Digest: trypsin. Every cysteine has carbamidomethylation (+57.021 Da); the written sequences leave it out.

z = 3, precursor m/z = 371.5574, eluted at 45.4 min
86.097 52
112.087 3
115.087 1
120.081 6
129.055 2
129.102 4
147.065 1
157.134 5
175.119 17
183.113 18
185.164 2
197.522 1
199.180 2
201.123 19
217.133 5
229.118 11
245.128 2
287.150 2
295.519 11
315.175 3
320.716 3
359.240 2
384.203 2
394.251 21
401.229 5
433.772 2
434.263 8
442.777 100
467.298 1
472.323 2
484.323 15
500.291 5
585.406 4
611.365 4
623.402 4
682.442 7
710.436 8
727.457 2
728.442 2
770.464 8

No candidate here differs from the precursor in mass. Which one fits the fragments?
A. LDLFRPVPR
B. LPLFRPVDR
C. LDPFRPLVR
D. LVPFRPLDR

It is C, LDPFRPLVR.

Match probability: 0.99
Peak assignments: 86.097 -> imm. L/I; 112.087 -> imm. R-17; 120.081 -> imm. F; 175.119 -> y1; 201.123 -> a2; 217.133 -> int PF-28; 229.118 -> b2; 245.128 -> int PF; 295.519 -> y7^3+; 315.175 -> b5^2+; 320.716 -> y5^2+; 394.251 -> y6^2+; 401.229 -> int PFR; 434.263 -> y7-17^2+; 442.777 -> y7^2+; 467.298 -> y4-17; 484.323 -> y4; 500.291 -> y8^2+; 611.365 -> int PFRPL; 623.402 -> y5-17; 710.436 -> int PFRPLV; 770.464 -> y6-17